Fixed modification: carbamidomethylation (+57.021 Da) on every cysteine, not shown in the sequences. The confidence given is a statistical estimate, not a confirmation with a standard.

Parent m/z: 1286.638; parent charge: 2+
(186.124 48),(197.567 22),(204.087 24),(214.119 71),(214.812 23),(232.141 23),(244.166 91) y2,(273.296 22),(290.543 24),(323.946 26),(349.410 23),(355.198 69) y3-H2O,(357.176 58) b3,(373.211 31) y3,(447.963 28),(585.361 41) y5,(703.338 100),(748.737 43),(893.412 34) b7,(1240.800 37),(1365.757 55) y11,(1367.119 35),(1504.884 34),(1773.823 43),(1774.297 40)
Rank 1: LDQLFEM(+15.99)ADQYQYQVVLVEPK (strong, 90%)
Modified residues: oxidation on M7; Formula: C117H178N26O37S; Calculated mass: 2571.2567 Da; Cleavages seen: 6 of 20; Protein: 2',3'-cyclic-nucleotide 3'-phosphodiesterase (Cnp, P16330); Position in protein: 130-150; Organism: Mus musculus; Observed mass: 2571.261 Da; Residues the ladder does not order: L1-Q3, L4-M7, A8-Q10, Y11-V16, L17-V18, P20-K21

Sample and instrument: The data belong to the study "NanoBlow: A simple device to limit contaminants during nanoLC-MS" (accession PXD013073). Material from Mus musculus was analysed. Sample details: material: brain tryptic digest; dose: 100 ng peptide injected. The protease used was trypsin. Instrument and fragmentation method: Q Exactive, HCD.